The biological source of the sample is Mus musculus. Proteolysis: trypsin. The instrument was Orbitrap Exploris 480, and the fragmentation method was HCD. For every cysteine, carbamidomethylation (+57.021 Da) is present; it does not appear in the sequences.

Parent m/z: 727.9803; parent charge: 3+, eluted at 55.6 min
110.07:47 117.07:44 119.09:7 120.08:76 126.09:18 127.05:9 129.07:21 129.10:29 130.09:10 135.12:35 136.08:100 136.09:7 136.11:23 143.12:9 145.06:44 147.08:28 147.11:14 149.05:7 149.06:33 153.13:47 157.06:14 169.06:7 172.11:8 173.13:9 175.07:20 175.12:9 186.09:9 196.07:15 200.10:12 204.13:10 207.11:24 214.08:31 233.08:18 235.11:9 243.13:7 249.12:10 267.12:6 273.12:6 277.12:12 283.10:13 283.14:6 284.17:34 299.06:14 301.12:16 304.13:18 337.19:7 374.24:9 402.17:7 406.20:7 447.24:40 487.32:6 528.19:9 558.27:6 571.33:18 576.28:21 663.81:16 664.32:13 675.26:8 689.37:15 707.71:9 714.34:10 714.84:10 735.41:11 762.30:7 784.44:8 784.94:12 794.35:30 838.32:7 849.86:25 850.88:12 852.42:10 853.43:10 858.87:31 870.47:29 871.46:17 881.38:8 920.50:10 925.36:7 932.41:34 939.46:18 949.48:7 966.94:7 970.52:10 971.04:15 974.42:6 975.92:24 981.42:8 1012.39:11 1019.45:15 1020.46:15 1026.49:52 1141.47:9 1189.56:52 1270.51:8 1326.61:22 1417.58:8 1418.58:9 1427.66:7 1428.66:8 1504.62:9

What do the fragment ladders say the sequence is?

Precursor m/z 727.9803, charge 3+, neutral mass 2180.919 Da.

Reading the y ions from the C-terminus, with water plus a proton (19.018) as the start:
y1 153.13: +134.11 = K(+6.02)
y2 284.17: +131.04 = M
y3 447.24: +163.07 = Y
y4 576.28: +129.04 = E
y5 689.37: +113.09 = L/I
y6 852.42: +163.05 = Y
y7 939.46: +87.04 = S
y8 1026.49: +87.03 = S
y9 1189.56: +163.07 = Y
y10 1326.61: +137.05 = H
y11 1427.66: +101.05 = T
End of the y ladder to MH+: 754.27 = an open gap

Putting the steps together: [754.27]THYSSYLEYMK[+6.0201]. This is not a full sequence. Mass does not tell L from I, so L stands for either.

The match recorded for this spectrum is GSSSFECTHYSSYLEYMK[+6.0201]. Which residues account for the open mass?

754.27 Da is GSSSFEC[+57.0215], whose residues add up to 754.259.
Whole peptide: calculated 2180.913 Da, measured 2180.919.

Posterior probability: 99%
Fragment assignments: Imm-H (110.07); a2 (117.07); Imm-F (120.08); b2-18 (127.05); y1-18 (135.12); Imm-Y (136.08); y1-17 (136.11); b2 (145.06); internal SS-28 (147.08); y1 (153.13); internal SS-18 (157.06); internal SS (175.07); internal SF-28 (207.11); b3-18 (214.08); internal SF (235.11); internal LE (243.13); internal FE-28 (249.12); internal FE (277.12); y2 (284.17); b4-18 (301.12); y3 (447.24); internal ECTH (528.19); y4-18 (558.27); y4 (576.28); y10^2 (663.81); y5 (689.37); y11^2 (714.34); y11^2 iso1 (714.84); y12^2 (794.35); y13-18^2 (849.86); y6 (852.42); y6 iso1 (853.43); y13^2 (858.87); y14^2 (932.41); y7 (939.46); y15^2 (975.92); y16^2 (1019.45); y8 (1026.49); y9 (1189.56); y10 (1326.61); y11 (1427.66); y11 iso1 (1428.66)